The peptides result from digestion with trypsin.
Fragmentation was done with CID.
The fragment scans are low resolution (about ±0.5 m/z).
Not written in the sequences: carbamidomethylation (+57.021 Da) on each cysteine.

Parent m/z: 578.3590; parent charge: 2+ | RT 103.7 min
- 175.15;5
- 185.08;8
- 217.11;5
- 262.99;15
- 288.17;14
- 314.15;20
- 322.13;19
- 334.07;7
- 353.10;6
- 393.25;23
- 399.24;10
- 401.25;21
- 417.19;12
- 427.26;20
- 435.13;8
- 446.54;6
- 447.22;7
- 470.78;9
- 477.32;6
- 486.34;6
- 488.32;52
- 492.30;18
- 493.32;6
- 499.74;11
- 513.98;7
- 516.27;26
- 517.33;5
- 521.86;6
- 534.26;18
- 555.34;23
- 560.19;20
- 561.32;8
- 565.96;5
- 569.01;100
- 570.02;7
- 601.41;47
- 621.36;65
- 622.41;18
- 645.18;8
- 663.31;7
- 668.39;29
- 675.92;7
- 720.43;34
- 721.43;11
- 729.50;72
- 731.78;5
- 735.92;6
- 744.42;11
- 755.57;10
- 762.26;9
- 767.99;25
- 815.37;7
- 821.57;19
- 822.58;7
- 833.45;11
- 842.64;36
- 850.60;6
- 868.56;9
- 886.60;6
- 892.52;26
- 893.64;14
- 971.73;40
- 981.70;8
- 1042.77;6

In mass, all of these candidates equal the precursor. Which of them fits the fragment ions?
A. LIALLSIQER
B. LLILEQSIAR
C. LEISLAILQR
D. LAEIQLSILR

Choose D, LAEIQLSILR.

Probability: 0.99
Peak identities: y1 175.15, b2 185.08, y2 288.17, b3 314.15, a4 399.24, y3 401.25, b4 427.26, y8-H2O(2+) 477.32, y8(2+) 486.34, y4 488.32, y9(2+) 521.86, b5 555.34, p-H2O(2+) 569.01, y5 601.41, b6 668.39, y6 729.50, b7 755.57, y7 842.64, b8-H2O 850.60, b8 868.56, y8 971.73, b9 981.70, y9 1042.77